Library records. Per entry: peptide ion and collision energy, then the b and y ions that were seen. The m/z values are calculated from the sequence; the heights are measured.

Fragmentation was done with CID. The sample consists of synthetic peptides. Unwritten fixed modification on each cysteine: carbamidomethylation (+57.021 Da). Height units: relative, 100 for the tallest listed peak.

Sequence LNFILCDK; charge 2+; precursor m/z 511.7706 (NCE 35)
* pic 147.113 / 2 [y1+]
* pic 228.134 / 23 [b2+]
* pic 262.140 / 12 [y2+]
* pic 268.131 / 2 [y4++]
* pic 324.673 / 4 [y5++]
* pic 375.203 / 39 [b3+]
* pic 398.207 / 17 [y6++]
* pic 422.170 / 55 [y3+]
* pic 455.229 / 47 [y7++]
* pic 488.287 / 67 [b4+]
* pic 535.254 / 100 [y4+]
* pic 601.371 / 43 [b5+]
* pic 648.339 / 88 [y5+]
* pic 761.401 / 14 [b6+]
* pic 795.407 / 61 [y6+]
* pic 876.428 / 7 [b7+]
* pic 909.450 / 2 [y7+]

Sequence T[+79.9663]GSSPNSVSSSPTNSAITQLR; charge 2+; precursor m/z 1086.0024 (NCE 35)
* pic 416.262 / 5 [y3+]
* pic 517.309 / 30 [y4+]
* pic 624.203 / 2 [b6+]
* pic 630.393 / 14 [y5+]
* pic 701.430 / 9 [y6+]
* pic 711.234 / 1 [b7+]
* pic 774.405 / 10 [y15++]
* pic 788.462 / 17 [y7+]
* pic 810.303 / 4 [b8+]
* pic 831.426 / 1 [y16++]
* pic 879.953 / 48 [y17++]
* pic 897.335 / 3 [b9+]
* pic 902.505 / 11 [y8+]
* pic 923.469 / 100 [y18++]
* pic 966.985 / 4 [y19++]
* pic 995.495 / 3 [y20++]
* pic 1003.553 / 4 [y9+]
* pic 1071.399 / 1 [b11+]
* pic 1100.606 / 73 [y10+]
* pic 1187.638 / 35 [y11+]
* pic 1274.670 / 26 [y12+]
* pic 1361.702 / 89 [y13+]
* pic 1383.542 / 1 [b14+]
* pic 1460.770 / 15 [y14+]
* pic 1470.574 / 1 [b15+]
* pic 1541.612 / 2 [b16+]
* pic 1547.802 / 9 [y15+]
* pic 1654.696 / 3 [b17+]
* pic 1661.845 / 1 [y16+]
* pic 1758.898 / 2 [y17+]
* pic 1996.886 / 2 [b20+]

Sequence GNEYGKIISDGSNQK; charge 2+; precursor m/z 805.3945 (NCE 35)
* pic 275.171 / 4 [y2+]
* pic 301.114 / 9 [b3+]
* pic 389.214 / 5 [y3+]
* pic 424.709 / 1 [y8++]
* pic 464.178 / 9 [b4+]
* pic 476.246 / 13 [y4+]
* pic 481.251 / 2 [y9++]
* pic 521.199 / 9 [b5+]
* pic 533.268 / 81 [y5+]
* pic 545.299 / 4 [y10++]
* pic 573.809 / 7 [y11++]
* pic 648.295 / 21 [y6+]
* pic 649.294 / 19 [b6+]
* pic 655.341 / 39 [y12++]
* pic 719.862 / 16 [y13++]
* pic 732.342 / 6 [b14++]
* pic 735.327 / 98 [y7+]
* pic 762.378 / 62 [b7+]
* pic 776.884 / 13 [y14++]
* pic 848.411 / 100 [y8+]
* pic 875.462 / 56 [b8+]
* pic 961.495 / 89 [y9+]
* pic 962.494 / 32 [b9+]
* pic 1077.521 / 68 [b10+]
* pic 1089.590 / 15 [y10+]
* pic 1134.543 / 3 [b11+]
* pic 1146.611 / 47 [y11+]
* pic 1221.575 / 6 [b12+]
* pic 1309.675 / 10 [y12+]
* pic 1335.618 / 7 [b13+]
* pic 1438.717 / 2 [y13+]
* pic 1463.676 / 8 [b14+]

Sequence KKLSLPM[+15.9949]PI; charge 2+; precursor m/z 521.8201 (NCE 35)
* pic 229.155 / 63 [y2+]
* pic 257.197 / 3 [b2+]
* pic 370.281 / 11 [b3+]
* pic 376.190 / 7 [y3+]
* pic 407.746 / 11 [b7++]
* pic 456.273 / 12 [b8++]
* pic 457.313 / 10 [b4+]
* pic 473.243 / 56 [y4+]
* pic 570.397 / 54 [b5+]
* pic 586.327 / 10 [y5+]
* pic 667.450 / 6 [b6+]
* pic 673.359 / 4 [y6+]
* pic 786.443 / 7 [y7+]
* pic 814.486 / 100 [b7+]
* pic 914.538 / 9 [y8+]

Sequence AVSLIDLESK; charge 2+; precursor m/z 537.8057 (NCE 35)
* pic 171.113 / 13 [b2+]
* pic 234.145 / 9 [y2+]
* pic 258.145 / 6 [b3+]
* pic 363.187 / 7 [y3+]
* pic 371.229 / 10 [b4+]
* pic 452.753 / 17 [y8++]
* pic 476.271 / 6 [y4+]
* pic 484.313 / 19 [b5+]
* pic 502.287 / 3 [y9++]
* pic 591.298 / 33 [y5+]
* pic 599.340 / 4 [b6+]
* pic 704.383 / 44 [y6+]
* pic 712.424 / 6 [b7+]
* pic 817.467 / 13 [y7+]
* pic 841.467 / 13 [b8+]
* pic 904.499 / 100 [y8+]
* pic 928.499 / 3 [b9+]

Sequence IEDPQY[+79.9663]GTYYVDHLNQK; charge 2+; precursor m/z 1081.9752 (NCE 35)
* pic 358.161 / 1 [b3+]
* pic 389.214 / 3 [y3+]
* pic 502.298 / 5 [y4+]
* pic 583.272 / 2 [b5+]
* pic 639.357 / 18 [y5+]
* pic 754.384 / 18 [y6+]
* pic 790.843 / 3 [y12++]
* pic 826.302 / 13 [b6+]
* pic 831.330 / 1 [b13++]
* pic 853.453 / 18 [y7+]
* pic 854.872 / 37 [y13++]
* pic 883.323 / 3 [b7+]
* pic 903.398 / 100 [y14++]
* pic 944.893 / 3 [b15++]
* pic 960.912 / 56 [y15++]
* pic 984.371 / 6 [b8+]
* pic 1008.922 / 18 [b16++]
* pic 1016.516 / 21 [y8+]
* pic 1025.433 / 8 [y16++]
* pic 1147.434 / 8 [b9+]
* pic 1179.579 / 11 [y9+]
* pic 1280.627 / 4 [y10+]
* pic 1310.498 / 8 [b10+]
* pic 1337.648 / 19 [y11+]
* pic 1409.566 / 7 [b11+]
* pic 1524.593 / 5 [b12+]
* pic 1580.678 / 6 [y12+]
* pic 1661.652 / 2 [b13+]
* pic 1774.736 / 4 [b14+]
* pic 1888.779 / 3 [b15+]